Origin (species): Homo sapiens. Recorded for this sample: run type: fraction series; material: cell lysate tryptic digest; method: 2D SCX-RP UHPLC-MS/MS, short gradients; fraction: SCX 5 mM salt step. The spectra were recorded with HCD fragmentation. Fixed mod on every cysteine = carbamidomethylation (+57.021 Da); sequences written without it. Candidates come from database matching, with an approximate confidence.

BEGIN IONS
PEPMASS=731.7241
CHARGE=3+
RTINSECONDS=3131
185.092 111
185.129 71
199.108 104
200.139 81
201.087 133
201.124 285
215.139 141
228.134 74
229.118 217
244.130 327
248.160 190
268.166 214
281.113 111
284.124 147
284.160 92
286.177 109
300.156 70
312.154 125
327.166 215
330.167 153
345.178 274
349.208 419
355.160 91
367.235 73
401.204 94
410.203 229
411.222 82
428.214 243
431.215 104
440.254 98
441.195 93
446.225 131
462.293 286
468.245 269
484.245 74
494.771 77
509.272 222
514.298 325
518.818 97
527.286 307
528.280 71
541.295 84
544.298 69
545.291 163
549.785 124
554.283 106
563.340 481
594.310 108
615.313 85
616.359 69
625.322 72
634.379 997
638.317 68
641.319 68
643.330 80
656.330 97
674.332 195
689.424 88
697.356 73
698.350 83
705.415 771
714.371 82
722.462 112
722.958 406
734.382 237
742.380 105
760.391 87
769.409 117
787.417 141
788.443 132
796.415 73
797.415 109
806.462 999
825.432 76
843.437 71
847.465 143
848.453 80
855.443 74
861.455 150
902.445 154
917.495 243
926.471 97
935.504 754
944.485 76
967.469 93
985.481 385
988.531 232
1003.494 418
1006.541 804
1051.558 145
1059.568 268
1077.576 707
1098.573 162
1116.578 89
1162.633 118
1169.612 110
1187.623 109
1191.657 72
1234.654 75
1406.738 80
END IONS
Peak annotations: {"int LA": 185.129, "int AE": 201.087, "int VT": 201.124, "int TL": 215.139, "int VE": 229.118, "b3": 244.130, "y2": 248.160, "int TLA-18": 268.166, "int TLA": 286.177, "int TVE-18": 312.154, "b4-18": 327.166, "int TVE": 330.167, "b4": 345.178, "y3": 349.208, "int DTLA": 401.204, "b5-18": 428.214, "int TTVE": 431.215, "b5": 446.225, "y4": 462.293, "y10-18^2+": 494.771, "b6-18": 527.286, "b6": 545.291, "y5": 563.340, "y6": 634.379, "b7-18": 656.330, "b7": 674.332, "y7": 705.415, "b8-18": 769.409, "b8": 787.417, "y8": 806.462, "b9": 902.445, "y9-18": 917.495, "y9": 935.504, "b10-18": 985.481, "y10-18": 988.531, "b10": 1003.494, "y10": 1006.541, "y11-18": 1059.568, "y11": 1077.576, "b11-18": 1098.573, "b11": 1116.578, "b12-18": 1169.612, "b12": 1187.623, "y14": 1406.738}
Candidate peptides:
- SGVTTVELDTLAAETAATLTTK	0.99
Mass error: +3.7 ppm | Bonds covered: 18 of 21 | Source protein: Ribonucleoside-diphosphate reductase large subunit (RRM1, P23921) | Stretches of unproven order: S1-V3, T21-K22